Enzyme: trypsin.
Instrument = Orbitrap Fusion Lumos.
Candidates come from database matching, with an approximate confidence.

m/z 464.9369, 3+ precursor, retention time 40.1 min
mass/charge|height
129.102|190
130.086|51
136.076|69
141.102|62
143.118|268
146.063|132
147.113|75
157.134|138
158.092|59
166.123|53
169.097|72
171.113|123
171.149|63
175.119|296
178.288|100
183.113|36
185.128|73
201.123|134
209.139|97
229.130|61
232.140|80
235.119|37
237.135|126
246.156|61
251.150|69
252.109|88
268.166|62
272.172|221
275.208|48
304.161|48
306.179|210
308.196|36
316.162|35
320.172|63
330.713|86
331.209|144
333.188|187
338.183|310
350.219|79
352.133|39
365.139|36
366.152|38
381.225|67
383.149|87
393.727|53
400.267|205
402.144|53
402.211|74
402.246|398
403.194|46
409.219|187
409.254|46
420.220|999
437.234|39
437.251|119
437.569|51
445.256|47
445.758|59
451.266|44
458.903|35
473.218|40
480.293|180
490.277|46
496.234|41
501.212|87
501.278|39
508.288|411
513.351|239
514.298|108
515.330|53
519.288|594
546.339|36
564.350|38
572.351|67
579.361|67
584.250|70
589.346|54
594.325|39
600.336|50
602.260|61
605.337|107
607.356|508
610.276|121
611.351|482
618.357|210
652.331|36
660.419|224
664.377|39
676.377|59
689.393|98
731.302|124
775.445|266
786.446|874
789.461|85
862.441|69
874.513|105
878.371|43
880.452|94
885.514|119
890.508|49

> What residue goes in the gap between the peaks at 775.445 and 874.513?
It works out to 99.068, which fits valine (V) (residue mass 99.068).

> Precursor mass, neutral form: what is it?
1391.789 Da; that is (m/z − 1.00728) times 3.

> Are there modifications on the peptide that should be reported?
Modifications to report: none.

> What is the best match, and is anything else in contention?
VASLHVPAVVSSAR
Chance of being right: 99%

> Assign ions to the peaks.
175.12 is y1; 246.16 is y2; 333.19 is y3; 420.22 is y4; 519.29 is y5; 618.36 is y6; 689.39 is y7; 786.45 is y8; 393.73 is y8++; 885.51 is y9; 171.11 is b2; 508.29 is b5; 607.36 is b6; 775.45 is b8; 874.51 is b9; 158.09 is y1-NH3; 229.13 is y2-NH3; 316.16 is y3-NH3; 402.21 is y4-H2O; 403.19 is y4-NH3; 501.28 is y5-H2O; 490.28 is b5-H2O; 589.35 is b6-H2O; 143.12 is a2; 480.29 is a5; 579.36 is a6; 141.10 is int. PA-CO; 169.10 is int. PA; 183.11 is int. SL-H2O; 201.12 is int. SL; 209.14 is int. HV-CO; 237.14 is int. HV; 251.15 is int. LH; 268.17 is int. VPA; 320.17 is int. SLH-H2O; 338.18 is int. SLH; 350.22 is int. LHV; 409.22 is int. ASLH; 437.25 is int. SLHV